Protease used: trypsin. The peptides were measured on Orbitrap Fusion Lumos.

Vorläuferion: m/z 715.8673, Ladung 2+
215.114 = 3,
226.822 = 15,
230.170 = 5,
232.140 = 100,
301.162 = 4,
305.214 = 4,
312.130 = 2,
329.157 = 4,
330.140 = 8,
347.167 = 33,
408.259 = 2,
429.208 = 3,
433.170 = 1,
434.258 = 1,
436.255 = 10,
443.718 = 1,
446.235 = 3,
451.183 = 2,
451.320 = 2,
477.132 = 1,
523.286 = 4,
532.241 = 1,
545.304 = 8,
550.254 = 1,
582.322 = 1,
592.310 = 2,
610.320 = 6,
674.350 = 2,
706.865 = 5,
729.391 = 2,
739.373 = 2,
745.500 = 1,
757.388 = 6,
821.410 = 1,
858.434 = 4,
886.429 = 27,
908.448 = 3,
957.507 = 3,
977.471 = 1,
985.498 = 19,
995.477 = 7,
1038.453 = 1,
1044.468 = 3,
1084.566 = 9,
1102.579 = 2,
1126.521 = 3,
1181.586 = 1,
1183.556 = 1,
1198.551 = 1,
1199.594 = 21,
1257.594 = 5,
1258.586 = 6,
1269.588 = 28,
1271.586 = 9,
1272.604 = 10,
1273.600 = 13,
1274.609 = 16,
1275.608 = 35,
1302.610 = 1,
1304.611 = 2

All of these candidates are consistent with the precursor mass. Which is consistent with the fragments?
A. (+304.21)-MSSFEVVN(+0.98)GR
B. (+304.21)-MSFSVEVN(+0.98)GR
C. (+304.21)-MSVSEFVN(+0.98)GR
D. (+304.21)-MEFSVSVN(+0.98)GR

A, sequence (+304.21)-MSSFEVVN(+0.98)GR.

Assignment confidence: 0.99
Identified fragments: y2 232.140; y3 347.167; y4 446.235; y5 545.304; y6 674.350; y7 821.410; y8 908.448; y9 995.477; b1 436.255; b2 523.286; b3 610.320; b4 757.388; b5 886.429; b6 985.498; b7 1084.566; b8 1199.594; y2-NH3 215.114; y3-H2O 329.157; y3-NH3 330.140; y4-NH3 429.208; y9-H2O 977.471; b3-H2O 592.310; b4-H2O 739.373; b8-H2O 1181.586; a1 408.259; a3 582.322; a4 729.391; a5 858.434; a6 957.507; precursor-H2O++ 706.865; SSFE internal 451.183; cleaved tag 305.214